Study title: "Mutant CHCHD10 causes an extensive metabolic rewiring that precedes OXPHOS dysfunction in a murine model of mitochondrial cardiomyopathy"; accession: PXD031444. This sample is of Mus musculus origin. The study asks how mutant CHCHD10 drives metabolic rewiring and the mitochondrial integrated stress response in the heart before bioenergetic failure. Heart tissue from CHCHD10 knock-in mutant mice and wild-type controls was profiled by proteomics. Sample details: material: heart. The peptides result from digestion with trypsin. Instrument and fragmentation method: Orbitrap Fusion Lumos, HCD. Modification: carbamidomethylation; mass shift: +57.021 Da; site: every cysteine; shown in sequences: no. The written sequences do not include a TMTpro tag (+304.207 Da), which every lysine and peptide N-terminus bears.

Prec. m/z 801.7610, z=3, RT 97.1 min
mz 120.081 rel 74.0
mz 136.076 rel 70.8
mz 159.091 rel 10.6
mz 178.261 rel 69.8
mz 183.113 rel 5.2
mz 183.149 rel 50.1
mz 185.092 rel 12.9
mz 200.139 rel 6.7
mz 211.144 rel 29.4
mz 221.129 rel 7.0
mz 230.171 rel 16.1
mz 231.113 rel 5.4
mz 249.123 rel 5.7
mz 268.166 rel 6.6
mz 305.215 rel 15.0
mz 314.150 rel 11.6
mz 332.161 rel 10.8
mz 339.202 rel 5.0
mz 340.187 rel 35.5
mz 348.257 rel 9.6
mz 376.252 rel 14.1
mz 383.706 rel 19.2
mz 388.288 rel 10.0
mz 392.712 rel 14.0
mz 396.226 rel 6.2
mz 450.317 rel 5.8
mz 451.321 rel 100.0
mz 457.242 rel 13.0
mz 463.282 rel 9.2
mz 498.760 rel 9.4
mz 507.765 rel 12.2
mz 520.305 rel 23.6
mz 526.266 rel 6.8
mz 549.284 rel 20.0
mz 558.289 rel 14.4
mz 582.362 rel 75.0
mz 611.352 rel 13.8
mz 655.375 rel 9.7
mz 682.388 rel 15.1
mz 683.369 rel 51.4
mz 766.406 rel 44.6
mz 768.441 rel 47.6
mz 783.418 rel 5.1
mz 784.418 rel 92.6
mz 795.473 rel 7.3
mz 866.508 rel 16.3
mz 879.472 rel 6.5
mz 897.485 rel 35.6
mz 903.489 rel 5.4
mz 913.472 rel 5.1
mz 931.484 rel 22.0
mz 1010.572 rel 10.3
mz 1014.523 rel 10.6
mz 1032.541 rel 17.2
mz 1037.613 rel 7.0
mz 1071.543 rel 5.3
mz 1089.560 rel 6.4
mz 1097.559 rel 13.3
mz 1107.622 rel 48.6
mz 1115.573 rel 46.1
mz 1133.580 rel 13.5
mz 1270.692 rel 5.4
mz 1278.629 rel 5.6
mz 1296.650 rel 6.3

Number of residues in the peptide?
Number of residues: 15.

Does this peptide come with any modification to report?
None.

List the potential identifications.
ASGYTFTTYPIEWMK
Confidence in the match: almost certain, 99%

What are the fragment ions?
120.081 Imm-F
136.076 Imm-Y
159.091 Imm-W
183.149 int PI-CO
211.144 int PI
221.129 int TF-CO
231.113 int TF-H2O
249.123 int TF
305.215 tag ion
340.187 int PIE
348.257 a1
376.252 b1
451.321 y1
463.282 b2
520.305 b3
526.266 int PIEW
582.362 y2
655.375 a4
683.369 b4
766.406 b5-H2O
768.441 y3
784.418 b5
879.472 y4-H2O
897.485 y4
903.489 a6
913.472 b6-H2O
931.484 b6
1010.572 y5
1014.523 y14++
1032.541 b7
1107.622 y6
1115.573 b8-H2O
1133.580 b8
1270.692 y7
1278.629 b9-H2O
1296.650 b9

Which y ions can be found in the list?
y1, y2, y3, y4, y5, y6, y7 and y14.

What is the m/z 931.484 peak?
The ion b6 gives the peak at m/z 931.484; it corresponds to the first 6 residues (ASGYTF), charge 1+.

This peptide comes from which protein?
Immunoglobulin heavy variable 1-47 (Ighv1-47, A0A0A6YY41), residues 43 to 57; it is shared, with other genes numbering 4.

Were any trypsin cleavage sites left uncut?
Zero.